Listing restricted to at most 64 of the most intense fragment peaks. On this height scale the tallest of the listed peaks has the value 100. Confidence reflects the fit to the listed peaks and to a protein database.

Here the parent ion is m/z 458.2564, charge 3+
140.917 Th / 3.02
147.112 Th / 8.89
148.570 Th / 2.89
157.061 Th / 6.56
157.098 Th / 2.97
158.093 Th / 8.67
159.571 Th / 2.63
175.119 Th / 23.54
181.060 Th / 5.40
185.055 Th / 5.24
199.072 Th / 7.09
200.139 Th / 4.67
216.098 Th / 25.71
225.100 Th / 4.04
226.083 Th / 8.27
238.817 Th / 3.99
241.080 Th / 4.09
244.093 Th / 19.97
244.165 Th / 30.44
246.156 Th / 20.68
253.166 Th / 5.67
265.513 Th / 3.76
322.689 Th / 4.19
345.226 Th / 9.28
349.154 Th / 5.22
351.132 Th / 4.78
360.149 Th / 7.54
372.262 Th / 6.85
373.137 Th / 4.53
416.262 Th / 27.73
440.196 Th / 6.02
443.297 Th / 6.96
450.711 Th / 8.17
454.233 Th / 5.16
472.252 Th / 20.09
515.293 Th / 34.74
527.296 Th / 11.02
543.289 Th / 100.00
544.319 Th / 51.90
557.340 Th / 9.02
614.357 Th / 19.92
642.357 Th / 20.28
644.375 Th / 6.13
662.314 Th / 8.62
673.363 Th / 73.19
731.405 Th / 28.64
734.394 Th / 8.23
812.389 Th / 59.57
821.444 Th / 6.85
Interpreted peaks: {"y1": 147.112, "y2": 244.165, "y3": 372.262, "y4": 443.297, "y5": 557.340, "y6": 644.375, "y6^2": 322.689, "y7": 731.405, "b4": 472.252, "b5": 543.289, "b6": 642.357, "b2-NH3": 253.166, "a5": 515.293, "int. SSNA": 360.149}
Proposed sequence: LRDSAVSSNAKPK
Match confidence: 99%
Bonds covered: 9 of 12
Residues whose order the peaks leave open: L1-S4

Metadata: Species sampled: Arabidopsis thaliana. GSrhino tag affinity purification on IgG magnetic beads from total protein extracts (some with DSP cross-linking or digitonin, or TAP), on-bead or in-solution Trypsin/Lys-C digestion, label-free LC-MS/MS on LTQ Orbitrap Velos or Q Exactive. Digestion enzyme: trypsin.